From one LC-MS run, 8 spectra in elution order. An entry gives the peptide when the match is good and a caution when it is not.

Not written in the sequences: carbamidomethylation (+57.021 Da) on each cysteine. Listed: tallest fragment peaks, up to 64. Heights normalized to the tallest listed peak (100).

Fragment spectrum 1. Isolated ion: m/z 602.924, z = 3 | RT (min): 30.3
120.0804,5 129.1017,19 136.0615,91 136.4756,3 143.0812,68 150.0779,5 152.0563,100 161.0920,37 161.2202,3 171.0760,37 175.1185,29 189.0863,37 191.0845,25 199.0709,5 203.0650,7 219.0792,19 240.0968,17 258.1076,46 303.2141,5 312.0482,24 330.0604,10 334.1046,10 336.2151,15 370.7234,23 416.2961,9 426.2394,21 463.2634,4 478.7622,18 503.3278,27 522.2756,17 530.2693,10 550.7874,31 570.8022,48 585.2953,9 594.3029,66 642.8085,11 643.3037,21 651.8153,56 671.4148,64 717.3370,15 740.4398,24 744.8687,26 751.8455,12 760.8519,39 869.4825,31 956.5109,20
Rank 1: STSMDSGSSES(+79.97)PASLKR, probability 99%
Monoisotopic mass: 1805.7503 Da
Matched intensity: 58%
Cleavages seen: 6 of 16
From protein: Intersectin-1 (ITSN1, Q15811)
Residues: 976-992
Peak identities: 161.0920 a2 | 171.0760 b2-H2O | 175.1185 y1 | 189.0863 b2 | 191.0845 SM-CO internal | 203.0650 DS internal | 219.0792 SM internal | 258.1076 b3-H2O | 303.2141 y2 | 334.1046 SMD internal | 336.2151 y6²⁺ | 370.7234 y7-H3PO4²⁺ | 416.2961 y3 | 478.7622 y9-H3PO4²⁺ | 503.3278 y4 | 522.2756 y10-H3PO4²⁺ | 550.7874 y11-H3PO4²⁺ | 594.3029 y12-H3PO4²⁺ | 651.8153 y13-H3PO4²⁺ | 671.4148 y6 | 717.3370 y14-H3PO4²⁺ | 740.4398 y7-H3PO4 | 760.8519 y15-H3PO4²⁺ | 869.4825 y8-H3PO4 | 956.5109 y9-H3PO4

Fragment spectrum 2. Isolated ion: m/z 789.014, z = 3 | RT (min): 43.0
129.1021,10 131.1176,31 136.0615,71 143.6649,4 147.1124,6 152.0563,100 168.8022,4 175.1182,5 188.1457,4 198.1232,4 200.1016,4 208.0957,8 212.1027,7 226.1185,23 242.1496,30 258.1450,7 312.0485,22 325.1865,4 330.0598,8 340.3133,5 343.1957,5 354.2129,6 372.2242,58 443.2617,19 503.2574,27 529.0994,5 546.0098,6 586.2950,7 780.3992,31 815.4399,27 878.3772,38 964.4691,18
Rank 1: LQTATMETSRS(+79.97)PS(+79.97)PQFAPQK, probability 30%; or LQTAT(+79.97)METSRSPS(+79.97)PQFAPQK, probability 15%; or LQTAT(+79.97)METSRS(+79.97)PSPQFAPQK, probability 10%; or LQTATMETS(+79.97)RSPS(+79.97)PQFAPQK, probability 5%
Positional isomers that this scan does not fully resolve.
Peak identities (top candidate): 129.1021 y1-H2O | 147.1124 y1 | 242.1496 b2 | 258.1450 y2-NH3 | 325.1865 b3-H2O | 343.1957 b3 | 354.2129 y3-H2O | 372.2242 y3 | 443.2617 y4 | 815.4399 y7

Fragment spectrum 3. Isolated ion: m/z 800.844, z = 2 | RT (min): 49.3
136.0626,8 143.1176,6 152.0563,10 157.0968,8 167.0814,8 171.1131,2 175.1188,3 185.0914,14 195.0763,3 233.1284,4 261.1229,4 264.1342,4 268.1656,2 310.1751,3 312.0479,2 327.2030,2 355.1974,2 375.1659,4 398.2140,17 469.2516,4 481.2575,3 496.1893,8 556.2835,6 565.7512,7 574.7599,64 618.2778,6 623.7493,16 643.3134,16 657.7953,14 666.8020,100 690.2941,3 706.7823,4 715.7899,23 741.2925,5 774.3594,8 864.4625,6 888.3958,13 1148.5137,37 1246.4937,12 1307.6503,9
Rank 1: GLPSPYNMSSAPGS(+79.97)R, probability 99%
Monoisotopic mass: 1599.6753 Da
Matched intensity: 85%
Cleavages seen: 6 of 14
From protein: Desmoplakin (DSP, P15924)
Residues: 2812-2826
Peak identities: 143.1176 a2 | 157.0968 PS-CO internal | 167.0814 PS-H2O internal | 171.1131 b2 | 175.1188 y1 | 185.0914 PS internal | 233.1284 PY-CO internal | 261.1229 PY internal | 268.1656 b3 | 327.2030 a4 | 355.1974 b4 | 375.1659 PYN internal | 398.2140 y4-H3PO4 | 469.2516 y5-H3PO4 | 496.1893 y4 | 556.2835 y6-H3PO4 | 574.7599 y11-H3PO4²⁺ | 618.2778 y12-H3PO4²⁺ | 623.7493 y11²⁺ | 643.3134 y7-H3PO4 | 666.8020 y13-H3PO4²⁺ | 690.2941 PSPYNM internal | 706.7823 y13-H2O²⁺ | 715.7899 y13²⁺ | 741.2925 y7 | 774.3594 y8-H3PO4 | 888.3958 y9-H3PO4 | 1148.5137 y11-H3PO4 | 1246.4937 y11

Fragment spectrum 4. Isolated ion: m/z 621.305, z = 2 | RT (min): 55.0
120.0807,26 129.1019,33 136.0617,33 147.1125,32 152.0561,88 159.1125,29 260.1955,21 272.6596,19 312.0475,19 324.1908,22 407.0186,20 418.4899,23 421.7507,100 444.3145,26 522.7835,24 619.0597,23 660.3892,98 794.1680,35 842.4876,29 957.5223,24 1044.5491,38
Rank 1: VSDS(+79.97)LTDLALK, probability 90%; or VS(+79.97)DSLTDLALK, probability 5%
Positional isomers that this scan does not fully resolve.
Monoisotopic mass: 1240.5952 Da
Matched intensity: 60%
Cleavages seen: 4 of 10
From protein: Activating signal cointegrator 1 complex subunit 3 (ASCC3, Q8N3C0)
Residues: 2192-2202
Peak identities (top candidate): 129.1019 y1-H2O | 147.1125 y1 | 159.1125 a2 | 260.1955 y2 | 421.7507 y8-H3PO4²⁺ | 444.3145 y4 | 522.7835 y10-H3PO4²⁺ | 660.3892 y6 | 842.4876 y8-H3PO4 | 957.5223 y9-H3PO4 | 1044.5491 y10-H3PO4

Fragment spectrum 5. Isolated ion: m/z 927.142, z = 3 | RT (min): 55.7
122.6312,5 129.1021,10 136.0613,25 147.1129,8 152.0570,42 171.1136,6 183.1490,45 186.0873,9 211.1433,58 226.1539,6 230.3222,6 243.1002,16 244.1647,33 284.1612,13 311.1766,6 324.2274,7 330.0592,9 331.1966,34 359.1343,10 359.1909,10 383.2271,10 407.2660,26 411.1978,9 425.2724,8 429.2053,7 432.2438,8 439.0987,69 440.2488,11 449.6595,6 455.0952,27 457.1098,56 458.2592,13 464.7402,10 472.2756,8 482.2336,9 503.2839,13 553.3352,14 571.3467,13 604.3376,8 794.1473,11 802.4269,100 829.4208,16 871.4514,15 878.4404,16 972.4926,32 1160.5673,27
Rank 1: ISTVAVQSVNAGAPLITSTS(+79.97)PTTATSPK, probability 85%
Monoisotopic mass: 2778.4052 Da
Matched intensity: 43%
Cleavages seen: 9 of 27
From protein: ETS-related transcription factor Elf-2 (ELF2, Q15723)
Residues: 405-432
Peak identities: 129.1021 y1-H2O | 147.1129 y1 | 226.1539 y2-H2O | 244.1647 y2 | 284.1612 b3-H2O | 324.2274 PLI internal | 331.1966 y3 | 359.1909 STVA internal | 383.2271 b4-H2O | 425.2724 PLIT internal | 429.2053 QSVN internal | 432.2438 y4 | 472.2756 b5 | 503.2839 y5 | 553.3352 b6-H2O | 571.3467 b6 | 604.3376 y6 | 802.4269 y8 | 871.4514 y9-H3PO4 | 972.4926 y10-H3PO4 | 1160.5673 y12-H3PO4

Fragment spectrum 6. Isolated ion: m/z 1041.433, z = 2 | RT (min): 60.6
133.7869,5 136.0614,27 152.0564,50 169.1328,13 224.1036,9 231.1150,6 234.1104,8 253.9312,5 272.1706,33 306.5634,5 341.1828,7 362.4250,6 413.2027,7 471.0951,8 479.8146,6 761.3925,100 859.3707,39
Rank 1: GSPVSEIGWET(+79.97)PPPES(+79.97)PR, probability 25%; or GSPVS(+79.97)EIGWETPPPES(+79.97)PR, probability 25%; or GS(+79.97)PVSEIGWETPPPES(+79.97)PR, probability 10%
Positional isomers that this scan does not fully resolve.
Peak identities (top candidate): 224.1036 b3-H2O | 272.1706 y2 | 341.1828 b4 | 413.2027 PVSE internal | 761.3925 y7-H3PO4 | 859.3707 y7

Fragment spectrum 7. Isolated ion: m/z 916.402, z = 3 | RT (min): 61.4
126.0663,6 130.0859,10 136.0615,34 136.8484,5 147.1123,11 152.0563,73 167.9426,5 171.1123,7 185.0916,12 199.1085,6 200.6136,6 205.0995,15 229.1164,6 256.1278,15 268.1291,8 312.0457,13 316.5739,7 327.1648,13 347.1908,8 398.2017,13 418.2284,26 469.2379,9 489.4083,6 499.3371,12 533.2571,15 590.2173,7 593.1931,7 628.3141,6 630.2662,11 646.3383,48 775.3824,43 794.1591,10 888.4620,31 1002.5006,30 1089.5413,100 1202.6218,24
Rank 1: MTNNEDSLS(+79.97)PTSSTLSNLELDAAEK, probability 55%; or MTNNEDS(+79.97)LSPTSSTLSNLELDAAEK, probability 10%; or MTNNEDSLSPTS(+79.97)STLSNLELDAAEK, probability 10%; or MTNNEDSLSPTSS(+79.97)TLSNLELDAAEK, probability 5%
Positional isomers that this scan does not fully resolve.
Peak identities (top candidate): 130.0859 y1-NH3 | 147.1123 y1 | 171.1123 PT-CO internal | 199.1085 PT internal | 200.6136 y4-H2O²⁺ | 205.0995 a2 | 229.1164 LD internal | 347.1908 y3 | 418.2284 y4 | 533.2571 y5 | 590.2173 b5 | 646.3383 y6 | 775.3824 y7 | 888.4620 y8 | 1002.5006 y9 | 1089.5413 y10 | 1202.6218 y11

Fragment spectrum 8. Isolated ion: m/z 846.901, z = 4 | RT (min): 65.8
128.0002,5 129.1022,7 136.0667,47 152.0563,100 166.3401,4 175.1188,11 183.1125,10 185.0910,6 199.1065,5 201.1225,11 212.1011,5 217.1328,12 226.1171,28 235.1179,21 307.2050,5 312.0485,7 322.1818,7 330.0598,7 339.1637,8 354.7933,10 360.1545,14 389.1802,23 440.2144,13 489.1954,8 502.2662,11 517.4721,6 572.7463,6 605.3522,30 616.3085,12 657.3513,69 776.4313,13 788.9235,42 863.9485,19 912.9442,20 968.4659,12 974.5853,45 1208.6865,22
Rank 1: not identified

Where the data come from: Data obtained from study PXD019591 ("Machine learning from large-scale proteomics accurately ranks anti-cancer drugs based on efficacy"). The sample originates from Homo sapiens. Sample conditions: material: cancer cell line. Digested with trypsin. Instrument for these spectra: Q Exactive Plus.